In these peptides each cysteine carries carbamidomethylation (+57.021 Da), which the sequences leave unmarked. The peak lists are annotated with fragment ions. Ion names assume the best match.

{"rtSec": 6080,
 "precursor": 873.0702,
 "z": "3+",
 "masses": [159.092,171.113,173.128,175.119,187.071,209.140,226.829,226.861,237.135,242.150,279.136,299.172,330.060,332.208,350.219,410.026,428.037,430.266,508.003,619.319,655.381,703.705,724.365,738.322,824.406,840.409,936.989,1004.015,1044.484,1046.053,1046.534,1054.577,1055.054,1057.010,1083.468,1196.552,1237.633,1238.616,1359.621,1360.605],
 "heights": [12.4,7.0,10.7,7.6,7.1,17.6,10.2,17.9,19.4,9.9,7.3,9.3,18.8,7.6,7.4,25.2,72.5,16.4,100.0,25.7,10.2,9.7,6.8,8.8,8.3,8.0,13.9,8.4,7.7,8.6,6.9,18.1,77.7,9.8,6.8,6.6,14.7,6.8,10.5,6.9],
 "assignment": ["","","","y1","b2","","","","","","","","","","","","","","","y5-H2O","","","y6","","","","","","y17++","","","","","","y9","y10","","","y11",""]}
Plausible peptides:
- ADETIDVYTHIYLDEDSGEYLR [probable, 90%]
Modifications: none
Molecular formula: C115H169N27O43
Calculated mass: 2616.1868 Da
Explained intensity: 12%
Measured neutral mass: 2616.189 Da
Stretches of unproven order: A1-D2, E3-I5, D6-I11, D14-D16, S17-L21

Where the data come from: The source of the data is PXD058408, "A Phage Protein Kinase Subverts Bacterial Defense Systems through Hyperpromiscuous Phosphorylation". The sample is from Escherichia coli. Experimental condition: material: cells. Protease: trypsin. These are HCD spectra.